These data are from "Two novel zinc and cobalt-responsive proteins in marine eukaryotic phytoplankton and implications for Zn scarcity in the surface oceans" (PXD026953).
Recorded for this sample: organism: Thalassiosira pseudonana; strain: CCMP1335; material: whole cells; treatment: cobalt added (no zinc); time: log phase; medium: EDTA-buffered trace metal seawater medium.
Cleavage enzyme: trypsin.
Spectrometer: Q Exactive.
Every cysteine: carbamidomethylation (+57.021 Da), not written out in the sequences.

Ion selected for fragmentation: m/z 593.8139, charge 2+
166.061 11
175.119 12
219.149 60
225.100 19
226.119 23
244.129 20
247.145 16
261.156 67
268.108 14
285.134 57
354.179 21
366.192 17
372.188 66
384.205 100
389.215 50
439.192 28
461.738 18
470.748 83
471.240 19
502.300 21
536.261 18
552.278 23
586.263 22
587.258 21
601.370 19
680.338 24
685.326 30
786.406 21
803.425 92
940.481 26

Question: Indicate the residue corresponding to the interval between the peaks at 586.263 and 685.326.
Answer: Observed 99.063, residue mass 99.068, matched to valine (V).

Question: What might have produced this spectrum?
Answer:
  VFHSDVIQNK, 0.99

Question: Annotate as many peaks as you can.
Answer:
384.205 → b(3)
803.425 → y(7)
470.748 → y(8) 2+
261.156 → y(2)
372.188 → y(3)-NH3
219.149 → a(2)
285.134 → FH internal
389.215 → y(3)
685.326 → b(6)
439.192 → HSDV internal
940.481 → y(8)
586.263 → b(5)
502.300 → y(4)
786.406 → y(7)-NH3
244.129 → y(2)-NH3
471.240 → b(4)
225.100 → HS internal
601.370 → y(5)
461.738 → y(8)-H2O 2+
366.192 → b(3)-H2O
247.145 → b(2)

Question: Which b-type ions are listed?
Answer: b2, b3, b4, b5 and b6.

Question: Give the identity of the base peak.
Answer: mz=384.205; ion=b(3); description=the first 3 residues (VFH), charge 1+

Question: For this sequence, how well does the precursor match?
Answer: theoretical_mz=593.8144; error=-0.8 ppm.